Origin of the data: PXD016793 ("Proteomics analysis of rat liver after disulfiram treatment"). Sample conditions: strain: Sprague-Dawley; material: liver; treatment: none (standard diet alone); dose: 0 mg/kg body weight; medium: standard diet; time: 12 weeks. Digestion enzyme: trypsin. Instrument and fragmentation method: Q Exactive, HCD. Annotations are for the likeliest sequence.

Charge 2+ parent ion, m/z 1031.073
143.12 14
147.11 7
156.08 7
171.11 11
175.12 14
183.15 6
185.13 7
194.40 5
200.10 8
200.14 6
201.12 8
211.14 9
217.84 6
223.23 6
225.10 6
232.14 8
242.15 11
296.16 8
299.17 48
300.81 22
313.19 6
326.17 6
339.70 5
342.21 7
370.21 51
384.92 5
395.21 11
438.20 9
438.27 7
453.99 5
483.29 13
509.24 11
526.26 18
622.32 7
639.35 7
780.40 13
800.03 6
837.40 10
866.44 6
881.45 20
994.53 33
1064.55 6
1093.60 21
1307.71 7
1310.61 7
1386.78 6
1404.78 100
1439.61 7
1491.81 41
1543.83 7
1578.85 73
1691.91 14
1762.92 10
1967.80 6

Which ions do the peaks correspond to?
175.12: y1; 232.14: y2; 395.21: y3; 622.32: y5; 780.40: y7; 881.45: y8; 994.53: y9; 1093.60: y10; 1404.78: y13; 1491.81: y14; 1578.85: y15; 1691.91: y16; 171.11: b2; 299.17: b3; 370.21: b4; 483.29: b5; 1386.78: y13-H2O; 639.35: b7-H2O; 143.12: a2; 342.21: a4; 185.13: internal AL; 200.10: internal QA; 201.12: internal LS; 242.15: internal LQ; 313.19: internal LQA

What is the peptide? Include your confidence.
{"GLQALSSPTLVLTGTQVYGR": "99%"}

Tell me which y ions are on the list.
y1, y2, y3, y5, y7, y8, y9, y10, y13, y14, y15 and y16.

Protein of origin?
Integrin alpha-IIb (Itga2b, A0A8I6GGN2), residues 366 to 385; number of other genes with the same peptide: 1.

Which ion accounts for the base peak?
m/z 1404.78 = y13; the last 13 residues (PTLVLTGTQVYGR), charge 1+.